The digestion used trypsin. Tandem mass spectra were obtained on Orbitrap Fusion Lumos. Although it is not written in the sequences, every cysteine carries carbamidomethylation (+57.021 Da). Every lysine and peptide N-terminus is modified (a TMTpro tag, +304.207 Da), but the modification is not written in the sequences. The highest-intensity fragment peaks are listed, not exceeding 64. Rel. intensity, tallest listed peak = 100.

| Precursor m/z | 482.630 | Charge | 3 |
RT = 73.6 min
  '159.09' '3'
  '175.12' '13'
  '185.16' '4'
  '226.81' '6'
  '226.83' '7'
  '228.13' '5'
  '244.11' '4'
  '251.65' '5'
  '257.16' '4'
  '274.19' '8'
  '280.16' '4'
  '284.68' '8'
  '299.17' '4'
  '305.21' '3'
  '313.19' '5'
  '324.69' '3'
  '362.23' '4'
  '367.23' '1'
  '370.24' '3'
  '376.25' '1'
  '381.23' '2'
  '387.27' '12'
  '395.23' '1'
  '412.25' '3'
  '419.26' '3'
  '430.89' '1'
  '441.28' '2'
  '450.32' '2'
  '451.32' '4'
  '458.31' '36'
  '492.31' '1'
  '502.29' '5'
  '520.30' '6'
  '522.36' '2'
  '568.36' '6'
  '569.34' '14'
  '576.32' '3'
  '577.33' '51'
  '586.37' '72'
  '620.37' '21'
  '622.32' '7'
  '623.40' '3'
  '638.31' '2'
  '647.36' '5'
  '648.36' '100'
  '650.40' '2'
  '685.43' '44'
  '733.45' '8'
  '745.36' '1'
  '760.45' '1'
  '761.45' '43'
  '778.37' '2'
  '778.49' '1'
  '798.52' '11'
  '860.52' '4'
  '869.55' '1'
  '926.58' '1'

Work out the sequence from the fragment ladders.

The 3+ precursor ion, m/z 482.630, has neutral mass 1444.868 Da.

y series | from C-terminus | start H2O + H+ (19.018):
y1 175.12: +156.10 = R
y2 274.19: +99.07 = V
y3 387.27: +113.08 = L/I
y4 458.31: +71.04 = A
y5 586.37: +128.06 = Q
y6 685.43: +99.06 = V
y7 798.52: +113.09 = L/I
y8 869.55: +71.03 = A
y9 926.58: +57.03 = G
The last y ion falls 519.30 short of MH+, which corresponds to possibly N + T, or Q + S, after taking off the terminal +304.21

b series, N-terminal end first, starting from the mass of a proton (1.007):
b1 362.23: +361.22 = G with the terminal +304.21
b2 419.26: +57.03 = G
b3 520.30: +101.04 = T
b4 577.33: +57.03 = G
b5 648.36: +71.03 = A
b6 761.45: +113.09 = L/I
b7 860.52: +99.07 = V

For the matched peptide, GGTGALVQALVR, the calculated mass is 1444.869 Da. The steps do not tell L from I, so the letters chosen there are not shown by the ladders.

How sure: high
Fragment annotation:
175.12 y1
274.19 y2
387.27 y3
458.31 y4
586.37 y5
685.43 y6
798.52 y7
869.55 y8
926.58 y9
362.23 b1
419.26 b2
520.30 b3
577.33 b4
648.36 b5
761.45 b6
860.52 b7
257.16 y2-17
370.24 y3-17
441.28 y4-17
569.34 y5-17
502.29 b3-18
492.31 a3
620.37 a5
733.45 a6
228.13 int(VQ)
299.17 int(VQA)
313.19 int(QAL)
412.25 int(ALVQ)
305.21 tag ion